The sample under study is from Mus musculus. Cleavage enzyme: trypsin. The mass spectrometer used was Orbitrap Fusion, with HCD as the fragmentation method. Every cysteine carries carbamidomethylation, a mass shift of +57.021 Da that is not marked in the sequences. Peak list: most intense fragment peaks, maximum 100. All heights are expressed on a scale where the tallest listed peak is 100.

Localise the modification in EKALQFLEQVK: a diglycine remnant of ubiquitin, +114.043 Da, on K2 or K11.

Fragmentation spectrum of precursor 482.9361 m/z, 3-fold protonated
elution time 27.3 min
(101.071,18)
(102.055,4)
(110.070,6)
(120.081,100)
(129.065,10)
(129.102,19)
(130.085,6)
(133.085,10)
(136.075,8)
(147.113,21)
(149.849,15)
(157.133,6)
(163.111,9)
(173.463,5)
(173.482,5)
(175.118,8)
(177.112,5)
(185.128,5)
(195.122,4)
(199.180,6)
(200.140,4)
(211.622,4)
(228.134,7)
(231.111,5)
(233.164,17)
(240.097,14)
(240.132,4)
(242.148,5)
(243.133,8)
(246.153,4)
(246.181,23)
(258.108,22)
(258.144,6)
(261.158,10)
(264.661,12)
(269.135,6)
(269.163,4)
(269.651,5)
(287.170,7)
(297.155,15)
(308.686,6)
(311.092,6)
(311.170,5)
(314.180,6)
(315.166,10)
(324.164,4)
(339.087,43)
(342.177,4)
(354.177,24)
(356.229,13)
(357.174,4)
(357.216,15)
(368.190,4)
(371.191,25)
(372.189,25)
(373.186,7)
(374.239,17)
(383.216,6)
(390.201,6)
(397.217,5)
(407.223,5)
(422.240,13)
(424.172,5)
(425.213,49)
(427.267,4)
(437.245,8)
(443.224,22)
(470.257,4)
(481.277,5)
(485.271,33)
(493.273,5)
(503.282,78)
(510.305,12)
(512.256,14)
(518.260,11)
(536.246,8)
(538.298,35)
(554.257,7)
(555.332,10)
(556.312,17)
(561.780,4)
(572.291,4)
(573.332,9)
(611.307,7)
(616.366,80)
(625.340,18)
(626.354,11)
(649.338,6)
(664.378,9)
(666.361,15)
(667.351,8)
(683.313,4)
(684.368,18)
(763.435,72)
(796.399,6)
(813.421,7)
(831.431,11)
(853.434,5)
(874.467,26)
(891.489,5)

The site of modification is K2; the peptide is EK[+114.0429]ALQFLEQVK. The modification must be on K2, not on K11, to fit b2 at 372.189, y5 at 616.366 and y6 at 763.435.

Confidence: 0.99
What each peak is:
y1 +K 147.113
y2 +V 246.181
y3 +Q 374.239
y4 +E 503.282
y5 +L 616.366
y5^2+ 308.686
y6 +F 763.435
y7 +Q 891.489
b2 +EK[+114.0429] 372.189
b3 +A 443.224
b4 +L 556.312
b5 +Q 684.368
b6 +F 831.431
y1-H2O 129.102
y1-NH3 130.085
y3-H2O 356.229
y3-NH3 357.216
y4-H2O 485.271
y7-NH3 874.467
y7-H2O^2+ 437.245
b2-H2O 354.177
b3-H2O 425.213
b4-H2O 538.298
b4-H2O^2+ 269.651
b5-H2O 666.361
b6-H2O 813.421
a1 102.055
internal AL-CO 157.133
internal AL 185.128
internal QV-CO 200.140
internal QV 228.134
internal FL-CO 233.164
internal EQ-H2O 240.097
internal LQ 242.148
internal LE 243.133
internal EQ 258.108
internal FL 261.158
internal K[+114.0429]A 314.180
internal EQV 357.174
internal LEQ 371.191
internal FLE 390.201
internal K[+114.0429]AL 427.267
internal LEQV 470.257
internal QFLE 518.260
imm. Q 101.071
imm. F 120.081